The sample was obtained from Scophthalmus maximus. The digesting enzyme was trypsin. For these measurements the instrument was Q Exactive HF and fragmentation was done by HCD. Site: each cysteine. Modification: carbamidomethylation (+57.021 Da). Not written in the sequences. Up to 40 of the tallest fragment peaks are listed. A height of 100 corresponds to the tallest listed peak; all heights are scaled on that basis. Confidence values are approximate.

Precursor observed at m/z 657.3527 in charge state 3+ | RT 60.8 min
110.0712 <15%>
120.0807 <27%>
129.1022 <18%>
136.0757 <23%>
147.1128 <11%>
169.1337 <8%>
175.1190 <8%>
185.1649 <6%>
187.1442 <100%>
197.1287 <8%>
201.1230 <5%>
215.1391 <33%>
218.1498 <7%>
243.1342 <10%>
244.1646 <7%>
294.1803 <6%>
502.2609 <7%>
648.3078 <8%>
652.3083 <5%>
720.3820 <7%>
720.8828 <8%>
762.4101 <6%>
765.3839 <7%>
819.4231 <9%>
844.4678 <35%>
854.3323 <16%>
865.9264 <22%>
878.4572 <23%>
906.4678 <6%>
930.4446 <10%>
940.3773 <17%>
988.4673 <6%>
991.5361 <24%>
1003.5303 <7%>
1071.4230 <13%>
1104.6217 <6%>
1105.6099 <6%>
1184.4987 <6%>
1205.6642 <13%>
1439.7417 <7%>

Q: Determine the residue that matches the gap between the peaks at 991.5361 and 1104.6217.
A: The spacing of 113.0856 matches leucine or isoleucine (L/I), whose residue mass is 113.0841.

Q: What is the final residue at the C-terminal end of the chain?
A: It is lysine (K).

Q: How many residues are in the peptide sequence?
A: Length: 17 residues.

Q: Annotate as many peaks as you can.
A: 147.1128 y1; 218.1498 y2; 844.4678 y7; 991.5361 y8; 1104.6217 y9; 1205.6642 y10; 720.3820 y12++; 878.4572 y15++; 215.1391 b2; 765.3839 b7; 129.1022 y1-H2O; 201.1230 y2-NH3; 197.1287 b2-H2O; 187.1442 a2; 120.0807 imm(F); 720.8828 y12++ isotope

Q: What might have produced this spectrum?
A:
- TISTQSFTIFPFRPEAK (99%)

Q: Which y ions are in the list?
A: y1, y2, y7, y8, y9, y10, y12 and y15.

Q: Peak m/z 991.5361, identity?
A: Ion y8 is the peak at m/z 991.5361: the last 8 residues (FPFRPEAK), charge 1+.

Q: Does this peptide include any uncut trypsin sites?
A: The peptide contains none.